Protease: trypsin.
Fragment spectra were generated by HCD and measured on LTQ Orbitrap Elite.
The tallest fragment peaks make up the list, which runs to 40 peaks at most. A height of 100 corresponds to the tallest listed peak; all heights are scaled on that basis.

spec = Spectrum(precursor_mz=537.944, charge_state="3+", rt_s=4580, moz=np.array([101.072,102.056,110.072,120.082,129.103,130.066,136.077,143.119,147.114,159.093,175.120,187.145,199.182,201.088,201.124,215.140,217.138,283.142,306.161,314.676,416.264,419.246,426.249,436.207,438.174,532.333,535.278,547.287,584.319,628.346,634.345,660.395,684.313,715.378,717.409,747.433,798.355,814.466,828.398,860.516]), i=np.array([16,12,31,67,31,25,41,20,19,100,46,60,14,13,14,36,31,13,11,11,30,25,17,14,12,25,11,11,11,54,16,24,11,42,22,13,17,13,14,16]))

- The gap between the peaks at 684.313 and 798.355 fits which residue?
  The match is asparagine (N): gap 114.042, residue mass 114.043.

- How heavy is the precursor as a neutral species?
  Take the m/z, subtract 1.00728, multiply what remains by 3, and you get 1610.810 Da.

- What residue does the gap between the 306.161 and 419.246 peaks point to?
  The observed gap, 113.085, agrees with the residue mass of leucine or isoleucine (L/I), 113.084.

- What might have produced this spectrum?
  NEGHFVNPGQIIMR
How sure: very strong

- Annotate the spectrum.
  imm. F (120.082) | y1 (175.120) | imm. H (110.072) | y3 (419.246) | y4 (532.333) | y5 (660.395) | y6 (717.409) | b7 (798.355) | imm. Q (101.072) | y7 (814.466) | int PGQ (283.142) | imm. E (102.056) | b4 (438.174) | y2 (306.161) | b6 (684.313)
Likely interfering peptide: TLLIVVSSDK (2+), giving y1 (147.114) | b2 (215.140) | y4 (436.207) | y5 (535.278) | y6 (634.345) | y7 (747.433) | y8 (860.516)